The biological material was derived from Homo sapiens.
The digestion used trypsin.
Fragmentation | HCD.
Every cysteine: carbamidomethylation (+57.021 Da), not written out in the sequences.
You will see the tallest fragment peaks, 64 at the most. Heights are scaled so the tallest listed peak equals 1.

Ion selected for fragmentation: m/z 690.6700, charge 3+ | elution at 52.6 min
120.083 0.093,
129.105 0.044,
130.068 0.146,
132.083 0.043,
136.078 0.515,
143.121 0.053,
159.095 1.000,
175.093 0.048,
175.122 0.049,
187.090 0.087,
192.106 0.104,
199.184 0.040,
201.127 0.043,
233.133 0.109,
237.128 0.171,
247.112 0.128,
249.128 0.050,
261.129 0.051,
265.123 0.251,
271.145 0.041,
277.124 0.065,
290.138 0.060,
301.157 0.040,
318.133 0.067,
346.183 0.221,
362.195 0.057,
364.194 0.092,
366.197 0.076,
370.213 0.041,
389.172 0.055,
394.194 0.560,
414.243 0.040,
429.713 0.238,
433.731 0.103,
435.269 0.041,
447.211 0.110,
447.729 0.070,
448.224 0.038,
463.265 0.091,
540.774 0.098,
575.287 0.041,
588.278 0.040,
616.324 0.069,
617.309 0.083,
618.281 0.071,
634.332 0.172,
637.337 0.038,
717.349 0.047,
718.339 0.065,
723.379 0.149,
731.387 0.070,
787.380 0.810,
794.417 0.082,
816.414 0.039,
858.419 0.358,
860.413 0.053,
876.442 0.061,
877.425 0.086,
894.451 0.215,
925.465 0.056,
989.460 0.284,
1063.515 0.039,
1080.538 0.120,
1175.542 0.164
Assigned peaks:
346.183 y6^2
265.123 b2
364.194 b3
463.265 b4
634.332 b6
731.387 b7
894.451 b8
1080.538 b9
129.105 y1-18
301.157 y3-17
414.243 y4-17
247.112 b2-18
616.324 b6-18
617.309 b6-17
876.442 b8-18
877.425 b8-17
1063.515 b9-17
237.128 a2
435.269 a4
271.145 int VGN
370.213 int VVGN
389.172 int WMA
447.211 int PYW
136.078 immonium Y
159.095 immonium W
Rank 1: YTVVGNPYWMAPEMLNGK (prob. 0.90)
Matched intensity: 45%
Protein: LIM domain kinase 2 (LIMK2, P53671)
Location: 504-521
Protein's organism: Homo sapiens
Residues the ladder does not order: Y1-T2, G5-N6, M10-P12, E13-K18